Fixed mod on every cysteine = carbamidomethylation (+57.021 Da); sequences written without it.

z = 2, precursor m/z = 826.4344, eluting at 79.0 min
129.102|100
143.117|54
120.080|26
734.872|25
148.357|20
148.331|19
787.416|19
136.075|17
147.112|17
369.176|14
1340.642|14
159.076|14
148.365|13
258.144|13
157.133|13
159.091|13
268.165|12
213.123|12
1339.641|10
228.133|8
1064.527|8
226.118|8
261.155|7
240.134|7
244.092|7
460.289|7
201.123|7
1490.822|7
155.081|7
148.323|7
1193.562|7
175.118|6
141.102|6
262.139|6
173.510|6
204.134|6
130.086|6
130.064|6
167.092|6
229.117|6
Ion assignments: {"y1": 147.112, "y2": 262.139, "y7": 787.416, "y11": 1339.641, "b4": 460.289, "y1-H2O": 129.102, "y1-NH3": 130.086, "a2": 157.133, "imm F": 120.080, "y11 isotope": 1340.642}
Best candidate: AIKFEFEPVDTIDK
Estimated confidence: good
Calculated monoisotopic mass: 1650.8505 Da
Precursor error: +2.3 ppm
Intensity explained: 39%
Bonds covered: 5 of 13
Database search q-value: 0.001
Measured neutral mass: 1650.854 Da

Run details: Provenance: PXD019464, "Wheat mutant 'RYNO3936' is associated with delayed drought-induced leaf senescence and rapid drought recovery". The biological material was derived from Triticum aestivum. Sample details: material: leaf. The digestion used trypsin. The mass spectrometer used for acquisition was Orbitrap Fusion.